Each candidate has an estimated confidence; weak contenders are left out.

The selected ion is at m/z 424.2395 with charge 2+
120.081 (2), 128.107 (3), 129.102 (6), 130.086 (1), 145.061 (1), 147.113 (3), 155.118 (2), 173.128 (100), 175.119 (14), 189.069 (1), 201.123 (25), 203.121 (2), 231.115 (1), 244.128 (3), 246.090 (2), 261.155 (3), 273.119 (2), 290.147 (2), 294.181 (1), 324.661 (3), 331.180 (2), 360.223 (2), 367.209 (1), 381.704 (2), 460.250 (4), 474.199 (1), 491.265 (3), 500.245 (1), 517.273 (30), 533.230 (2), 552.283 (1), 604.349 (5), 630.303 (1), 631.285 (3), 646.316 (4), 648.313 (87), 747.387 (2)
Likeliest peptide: SGVLMVNK (prob. 0.90)
PTMs: none
Chemical formula: C36H66N10O11S
Calculated mass: 846.4633 Da
Precursor mass error: +1.3 ppm
Matched intensity: 8%
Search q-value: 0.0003
From protein: Immunoglobulin domain-containing protein (LOC127362741, A0A8P4G9F5)
Explained peaks: 129.10 y1-H2O, 604.35 y5, 261.16 y2, 244.13 b3, 491.27 y4, 147.11 y1, 360.22 y3, 130.09 y1-NH3, 145.06 b2

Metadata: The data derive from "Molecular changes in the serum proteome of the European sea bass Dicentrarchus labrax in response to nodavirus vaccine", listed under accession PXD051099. The material is from Dicentrarchus labrax. Experimental condition: material: blood serum. Digestion enzyme: trypsin. Instrument used: Orbitrap Exploris 480.